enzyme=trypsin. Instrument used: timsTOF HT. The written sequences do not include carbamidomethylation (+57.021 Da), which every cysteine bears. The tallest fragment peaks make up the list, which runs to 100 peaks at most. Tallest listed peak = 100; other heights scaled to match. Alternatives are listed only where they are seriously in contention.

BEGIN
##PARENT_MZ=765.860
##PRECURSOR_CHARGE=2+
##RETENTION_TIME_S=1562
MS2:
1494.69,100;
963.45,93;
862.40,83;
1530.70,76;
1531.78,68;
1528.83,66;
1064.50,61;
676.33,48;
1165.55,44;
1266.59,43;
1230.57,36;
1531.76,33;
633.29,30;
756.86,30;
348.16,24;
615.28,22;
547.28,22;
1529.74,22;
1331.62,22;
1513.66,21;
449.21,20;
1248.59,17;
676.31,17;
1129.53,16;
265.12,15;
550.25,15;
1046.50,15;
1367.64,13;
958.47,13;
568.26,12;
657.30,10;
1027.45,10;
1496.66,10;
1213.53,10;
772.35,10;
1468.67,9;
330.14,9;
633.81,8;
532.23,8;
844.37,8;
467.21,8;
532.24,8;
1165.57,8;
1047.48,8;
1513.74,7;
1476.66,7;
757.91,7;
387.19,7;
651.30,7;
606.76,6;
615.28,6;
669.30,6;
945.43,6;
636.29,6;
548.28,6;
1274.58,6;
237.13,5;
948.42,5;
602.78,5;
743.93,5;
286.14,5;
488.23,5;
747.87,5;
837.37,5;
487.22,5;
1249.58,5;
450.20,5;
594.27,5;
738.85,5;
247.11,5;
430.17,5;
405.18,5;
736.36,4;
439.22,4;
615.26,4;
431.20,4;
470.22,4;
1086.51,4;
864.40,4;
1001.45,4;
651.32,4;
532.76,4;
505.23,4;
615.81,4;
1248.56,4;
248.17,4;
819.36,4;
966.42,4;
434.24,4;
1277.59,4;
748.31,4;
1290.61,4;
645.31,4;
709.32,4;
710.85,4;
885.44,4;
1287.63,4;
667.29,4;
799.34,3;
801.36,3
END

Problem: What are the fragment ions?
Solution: y5 (547.28) | y6 +E (676.33) | y7 +W (862.40) | y8 +T (963.45) | y9 +T (1064.50) | y9(2+) (532.76) | y10 +T (1165.55) | y11 +T (1266.59) | y11(2+) (633.81) | y12 +T (1367.64) | b2 +YT (265.12) | b4 +TT (467.21) | b5 +T (568.26) | b6 +T (669.30) | y8-H2O (945.43) | y9-H2O (1046.50) | y9-NH3 (1047.48) | y11-H2O (1248.59) | y11-NH3 (1249.58) | b2-H2O (247.11) | b3-H2O (348.16) | b4-H2O (449.21) | b5-H2O (550.25) | b6-H2O (651.30) | b7-H2O (837.37) | b8-H2O (966.42) | a2 (237.13) | a4 (439.22) | parent-H2O(2+) (756.86) | parent (1530.70) | internal WEN (430.17)

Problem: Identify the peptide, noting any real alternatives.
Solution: YTTTTTWENNATK (prob. 99%)

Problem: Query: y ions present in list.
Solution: y5, y6, y7, y8, y9, y10, y11 and y12.

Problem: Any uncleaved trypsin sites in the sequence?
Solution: Count: 0.

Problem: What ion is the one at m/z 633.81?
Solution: m/z 633.81 is y11(2+): the last 11 residues (TTTTWENNATK), charge 2+.